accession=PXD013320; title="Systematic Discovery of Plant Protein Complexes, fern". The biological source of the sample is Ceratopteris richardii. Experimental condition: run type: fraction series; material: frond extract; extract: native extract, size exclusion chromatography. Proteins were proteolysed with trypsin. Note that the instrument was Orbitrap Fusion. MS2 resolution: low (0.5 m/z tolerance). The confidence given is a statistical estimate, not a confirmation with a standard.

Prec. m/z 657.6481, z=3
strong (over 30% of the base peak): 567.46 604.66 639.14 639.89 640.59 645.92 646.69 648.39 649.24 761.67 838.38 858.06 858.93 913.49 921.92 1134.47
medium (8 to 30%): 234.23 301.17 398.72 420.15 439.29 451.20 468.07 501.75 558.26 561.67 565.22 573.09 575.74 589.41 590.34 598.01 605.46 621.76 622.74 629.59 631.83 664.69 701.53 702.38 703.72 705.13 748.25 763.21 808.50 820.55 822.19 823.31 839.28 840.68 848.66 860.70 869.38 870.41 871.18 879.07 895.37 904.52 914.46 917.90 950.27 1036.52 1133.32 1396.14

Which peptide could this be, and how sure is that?
KQVESEHPSEGVVDSESK
How sure: 0.99

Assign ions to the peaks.
234.23  y2 +SK
565.22  y5 +DSE
763.21  y7 +VV
820.55  y8 +G
1036.52  y10 +SE
567.46  y11^2+ +P
808.50  y15^2+
858.06  y16^2+ +V
921.92  y17^2+ +Q
838.38  b7
604.66  b11^2+
703.72  b13^2+ +VV
761.67  b14^2+ +D
869.38  b16^2+ +SE
839.28  b7 iso1

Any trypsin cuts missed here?
1 (after K1).